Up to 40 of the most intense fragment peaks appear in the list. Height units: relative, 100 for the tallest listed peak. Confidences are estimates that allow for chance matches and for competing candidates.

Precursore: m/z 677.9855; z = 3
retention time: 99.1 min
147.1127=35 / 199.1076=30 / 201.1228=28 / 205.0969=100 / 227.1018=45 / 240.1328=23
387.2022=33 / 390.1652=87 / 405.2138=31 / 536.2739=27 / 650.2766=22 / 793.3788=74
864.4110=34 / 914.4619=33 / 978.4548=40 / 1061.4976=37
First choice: FGVTPEYIM(ox)NAEQM(ox)EIK
Assignment confidence: 0.90
Other candidates: none close
Formula: C89H138N20O30S2
Mass error: +0.9 ppm
Matched intensity: 93%
Neutral mass: 2030.935 Da
Identified fragments: 147.1127 y1, 199.1076 TP internal, 201.1228 VT internal, 205.0969 b2, 227.1018 PE internal, 387.2022 b4-H2O, 390.1652 PEY internal, 405.2138 b4, 536.2739 y4, 793.3788 y6, 864.4110 y7, 914.4619 y8-CH4SO, 978.4548 y8, 1061.4976 y9-CH4SO

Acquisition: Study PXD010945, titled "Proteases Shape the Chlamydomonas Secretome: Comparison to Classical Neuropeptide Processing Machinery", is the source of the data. Biological source: Chlamydomonas reinhardtii. Recorded for this sample: material: soluble secretome of mating gametes; extract: SDS-PAGE gel slice, tryptic digest. The protease used was trypsin. The measurements were made on Orbitrap Fusion.